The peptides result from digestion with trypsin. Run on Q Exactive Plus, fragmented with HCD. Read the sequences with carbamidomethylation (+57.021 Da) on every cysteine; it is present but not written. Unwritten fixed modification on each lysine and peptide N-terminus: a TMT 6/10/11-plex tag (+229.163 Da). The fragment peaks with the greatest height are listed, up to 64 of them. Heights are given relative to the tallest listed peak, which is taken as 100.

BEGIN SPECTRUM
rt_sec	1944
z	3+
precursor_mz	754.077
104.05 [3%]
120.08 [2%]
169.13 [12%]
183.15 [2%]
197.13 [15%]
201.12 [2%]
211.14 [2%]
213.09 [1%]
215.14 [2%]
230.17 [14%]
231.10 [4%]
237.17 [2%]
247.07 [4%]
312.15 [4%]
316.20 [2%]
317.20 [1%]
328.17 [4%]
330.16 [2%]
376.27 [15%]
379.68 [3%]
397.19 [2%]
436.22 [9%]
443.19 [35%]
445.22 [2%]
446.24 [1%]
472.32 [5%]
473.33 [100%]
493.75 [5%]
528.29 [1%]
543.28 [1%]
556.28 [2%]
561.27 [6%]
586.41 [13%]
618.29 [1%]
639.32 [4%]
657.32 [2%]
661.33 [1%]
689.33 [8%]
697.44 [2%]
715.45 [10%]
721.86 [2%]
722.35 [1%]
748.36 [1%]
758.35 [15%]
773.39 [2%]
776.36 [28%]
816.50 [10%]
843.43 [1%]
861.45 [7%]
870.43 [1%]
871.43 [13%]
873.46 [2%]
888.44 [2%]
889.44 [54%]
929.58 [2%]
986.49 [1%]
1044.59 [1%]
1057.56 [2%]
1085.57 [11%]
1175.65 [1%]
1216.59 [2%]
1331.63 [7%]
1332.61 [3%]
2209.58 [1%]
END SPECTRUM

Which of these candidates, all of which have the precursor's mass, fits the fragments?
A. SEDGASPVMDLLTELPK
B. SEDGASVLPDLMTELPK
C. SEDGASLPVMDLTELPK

Answer C: SEDGASLPVMDLTELPK. b and y ions matched: 14 for A, 14 for B and 20 for C.

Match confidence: secure
Assigned peaks: 376.27 [y1] | 473.33 [y2] | 237.17 [y2 2+] | 586.41 [y3] | 715.45 [y4] | 816.50 [y5] | 929.58 [y6] | 1044.59 [y7] | 1175.65 [y8] | 317.20 [b1] | 446.24 [b2] | 561.27 [b3] | 618.29 [b4] | 689.33 [b5] | 776.36 [b6] | 889.44 [b7] | 986.49 [b8] | 1085.57 [b9] | 1216.59 [b10] | 1331.63 [b11] | 697.44 [y4-H2O] | 758.35 [b6-H2O] | 871.43 [b7-H2O] | 661.33 [a5] | 748.36 [a6] | 861.45 [a7] | 1057.56 [a9] | 169.13 [PV-CO internal] | 183.15 [LP-CO internal] | 197.13 [PV internal] | 201.12 [SL internal] | 211.14 [LP internal] | 213.09 [TE-H2O internal] | 215.14 [LT internal] | 231.10 [TE internal] | 247.07 [MD internal] | 312.15 [DLT-H2O internal] | 328.17 [PVM internal] | 330.16 [DLT internal] | 443.19 [PVMD internal] | 556.28 [PVMDL internal] | 657.32 [PVMDLT internal] | 104.05 [imm M] | 230.17 [tag ion]